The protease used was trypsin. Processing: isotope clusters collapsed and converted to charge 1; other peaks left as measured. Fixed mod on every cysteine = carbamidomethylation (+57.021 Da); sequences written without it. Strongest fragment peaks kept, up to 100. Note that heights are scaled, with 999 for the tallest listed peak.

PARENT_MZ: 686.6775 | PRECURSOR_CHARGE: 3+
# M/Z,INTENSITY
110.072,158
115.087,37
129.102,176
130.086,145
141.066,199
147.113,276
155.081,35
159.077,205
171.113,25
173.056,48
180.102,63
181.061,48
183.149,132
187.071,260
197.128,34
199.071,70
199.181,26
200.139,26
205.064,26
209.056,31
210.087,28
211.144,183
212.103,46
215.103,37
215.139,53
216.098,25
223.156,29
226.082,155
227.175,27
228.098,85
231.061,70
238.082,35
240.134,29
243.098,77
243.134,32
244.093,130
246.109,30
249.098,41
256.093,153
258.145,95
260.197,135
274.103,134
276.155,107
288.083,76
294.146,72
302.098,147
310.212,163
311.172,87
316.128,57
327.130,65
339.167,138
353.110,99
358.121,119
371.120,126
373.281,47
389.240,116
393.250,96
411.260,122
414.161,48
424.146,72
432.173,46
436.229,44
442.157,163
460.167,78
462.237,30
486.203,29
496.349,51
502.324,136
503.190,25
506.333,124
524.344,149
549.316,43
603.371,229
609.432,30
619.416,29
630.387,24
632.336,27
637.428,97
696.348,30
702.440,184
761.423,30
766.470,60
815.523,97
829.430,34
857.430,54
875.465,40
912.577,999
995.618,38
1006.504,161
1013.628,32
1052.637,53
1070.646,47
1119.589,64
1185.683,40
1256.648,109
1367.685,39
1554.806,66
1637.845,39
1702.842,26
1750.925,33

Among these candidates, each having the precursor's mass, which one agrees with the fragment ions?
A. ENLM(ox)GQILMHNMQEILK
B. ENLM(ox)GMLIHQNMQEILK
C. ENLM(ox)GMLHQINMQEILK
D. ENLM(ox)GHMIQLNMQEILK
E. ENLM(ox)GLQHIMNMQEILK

Option: E; peptide: ENLM(ox)GLQHIMNMQEILK. Matched b and y ions stand at 10 for A, 9 for B, 9 for C, 9 for D and 12 for E.

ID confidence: high, 99%
Peak labels:
110.072,H immonium
129.102,y(1)-H2O
130.086,y(1)-NH3
147.113,y(1)
216.098,a(2)
226.082,b(2)-H2O
244.093,b(2)
260.197,y(2)
339.167,b(3)-H2O
373.281,y(3)
436.229,int GLQH
486.203,b(4)-H2O
502.324,y(4)
503.190,int NMQE
630.387,y(5)
761.423,y(6)
875.465,y(7)
1006.504,y(8)
1119.589,y(9)
1256.648,y(10)
1367.685,y(11)-NH3
1554.806,y(13)
1637.845,y(14)-CH4SO
1750.925,y(15)-CH4SO